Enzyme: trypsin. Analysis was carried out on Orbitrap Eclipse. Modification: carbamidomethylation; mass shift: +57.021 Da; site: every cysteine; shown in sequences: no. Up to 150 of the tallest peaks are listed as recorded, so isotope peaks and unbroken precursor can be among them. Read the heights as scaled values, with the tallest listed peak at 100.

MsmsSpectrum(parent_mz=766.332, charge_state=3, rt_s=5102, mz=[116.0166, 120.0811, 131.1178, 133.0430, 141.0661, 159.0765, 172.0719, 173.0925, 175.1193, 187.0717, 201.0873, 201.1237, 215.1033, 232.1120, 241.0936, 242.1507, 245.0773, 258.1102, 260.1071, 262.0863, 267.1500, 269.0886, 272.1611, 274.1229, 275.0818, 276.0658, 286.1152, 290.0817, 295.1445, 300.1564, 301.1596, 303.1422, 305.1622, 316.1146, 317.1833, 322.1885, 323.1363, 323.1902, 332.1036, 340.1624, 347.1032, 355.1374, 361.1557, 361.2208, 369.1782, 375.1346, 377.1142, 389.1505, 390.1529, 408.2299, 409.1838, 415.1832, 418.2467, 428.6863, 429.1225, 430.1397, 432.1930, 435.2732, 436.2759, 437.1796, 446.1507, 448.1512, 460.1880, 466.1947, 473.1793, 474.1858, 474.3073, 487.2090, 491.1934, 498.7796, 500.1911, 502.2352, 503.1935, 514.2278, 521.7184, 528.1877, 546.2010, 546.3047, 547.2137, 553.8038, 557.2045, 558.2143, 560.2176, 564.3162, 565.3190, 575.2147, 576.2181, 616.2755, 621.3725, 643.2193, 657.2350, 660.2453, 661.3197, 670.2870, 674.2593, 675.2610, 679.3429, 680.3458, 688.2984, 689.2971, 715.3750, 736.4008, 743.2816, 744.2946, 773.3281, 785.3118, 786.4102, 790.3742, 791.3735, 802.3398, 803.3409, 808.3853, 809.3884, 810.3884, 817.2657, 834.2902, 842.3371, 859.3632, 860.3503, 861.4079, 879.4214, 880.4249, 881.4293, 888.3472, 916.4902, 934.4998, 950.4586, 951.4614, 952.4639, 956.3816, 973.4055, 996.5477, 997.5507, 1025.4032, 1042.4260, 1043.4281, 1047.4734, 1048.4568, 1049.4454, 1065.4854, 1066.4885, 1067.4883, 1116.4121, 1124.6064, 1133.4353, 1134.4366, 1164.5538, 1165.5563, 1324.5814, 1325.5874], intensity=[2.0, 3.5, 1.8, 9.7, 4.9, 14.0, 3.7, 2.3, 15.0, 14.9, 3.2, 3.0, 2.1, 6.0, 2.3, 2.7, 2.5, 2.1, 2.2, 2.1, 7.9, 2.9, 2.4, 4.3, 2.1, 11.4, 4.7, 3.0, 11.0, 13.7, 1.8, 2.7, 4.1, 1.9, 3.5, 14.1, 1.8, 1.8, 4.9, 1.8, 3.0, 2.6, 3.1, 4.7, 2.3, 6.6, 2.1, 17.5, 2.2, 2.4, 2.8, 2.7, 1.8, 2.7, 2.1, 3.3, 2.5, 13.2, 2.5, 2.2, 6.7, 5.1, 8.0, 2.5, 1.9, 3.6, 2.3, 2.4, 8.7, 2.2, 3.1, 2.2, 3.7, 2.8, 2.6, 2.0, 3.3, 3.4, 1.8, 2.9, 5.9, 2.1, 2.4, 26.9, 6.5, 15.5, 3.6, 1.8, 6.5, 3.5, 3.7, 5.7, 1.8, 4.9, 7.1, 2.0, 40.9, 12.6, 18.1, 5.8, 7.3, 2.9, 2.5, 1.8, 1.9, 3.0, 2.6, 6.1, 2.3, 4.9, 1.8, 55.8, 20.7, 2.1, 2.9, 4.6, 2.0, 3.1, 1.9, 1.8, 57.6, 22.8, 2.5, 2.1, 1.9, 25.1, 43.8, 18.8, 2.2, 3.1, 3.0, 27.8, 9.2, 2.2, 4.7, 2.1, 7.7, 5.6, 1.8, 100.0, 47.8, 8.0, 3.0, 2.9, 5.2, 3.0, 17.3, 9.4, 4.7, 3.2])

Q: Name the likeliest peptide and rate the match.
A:
* GEICDINGNCVDAAEDELFR | very strong

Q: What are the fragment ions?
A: 1065.4854 is y9; 879.4214 is y7; 808.3853 is y6; 1066.4885 is y9 iso1; 950.4586 is y8; 679.3429 is y5; 564.3162 is y4; 880.4249 is y7 iso1; 809.3884 is y6 iso1; 951.4614 is y8 iso1; 688.2984 is b6; 389.1505 is internal-ICD; 1164.5538 is y10; 575.2147 is b5; 175.1193 is y1; 187.0717 is b2; 322.1885 is y2; 159.0765 is a2; 300.1564 is b3; 435.2732 is y3; 680.3458 is y5 iso1; 276.0658 is internal-CD; 133.0430 is imm C(cam); 1165.5563 is y10 iso1; 1067.4883 is y9 iso2; 460.1880 is b4; 1047.4734 is y9-H2O; 375.1346 is internal-CVD; 565.3190 is y4 iso1; 790.3742 is y6-H2O; 232.1120 is internal-CV-CO; 557.2045 is b5-H2O; 689.2971 is b6 iso1; 1048.4568 is y9-NH3; 1133.4353 is b10; 670.2870 is b6-H2O; 802.3398 is b7; 332.1036 is internal-GNC; 286.1152 is internal-NGN; 1324.5814 is y11; 274.1229 is internal-IC; 305.1622 is y2-NH3; 503.1935 is internal-CDIN; 172.0719 is internal-NG; 576.2181 is b5 iso1; 120.0811 is imm F; 546.3047 is y4-H2O; 1325.5874 is y11 iso1; 201.0873 is internal-AE; 956.3816 is b9-NH3; 859.3632 is b8; 785.3118 is b7-NH3; 1116.4121 is b10-NH3; 973.4055 is b9; 1134.4366 is b10 iso1; 436.2759 is y3 iso1; 245.0773 is internal-ED; 881.4293 is y7 iso2; 432.1930 is a4; 272.1611 is a3; 791.3735 is y6-H2O iso1; 173.0925 is internal-AE-CO; 390.1529 is internal-ICD iso1; 260.1071 is internal-CV; 502.2352 is internal-ICDI; 952.4639 is y8 iso2; 275.0818 is internal-NC; 258.1102 is internal-DAA; 810.3884 is y6 iso2; 215.1033 is internal-VD; 842.3371 is b8-NH3; 316.1146 is internal-AED; 861.4079 is y7-H2O; 418.2467 is y3-NH3; 301.1596 is b3 iso1; 803.3409 is b7 iso1; 323.1902 is y2 iso1

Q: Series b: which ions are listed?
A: b2, b3, b4, b5, b6, b7, b8, b9 and b10.

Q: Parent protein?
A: ATP synthase gamma chain, chloroplastic (ATPC, P28552, Pisum sativum), residues 247 to 266; number of other genes with the same peptide: 2.

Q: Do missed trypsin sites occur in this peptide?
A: Count: 0.

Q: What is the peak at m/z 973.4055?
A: Assignment for m/z 973.4055: b9, i.e. the first 9 residues (GEICDINGN), charge 1+.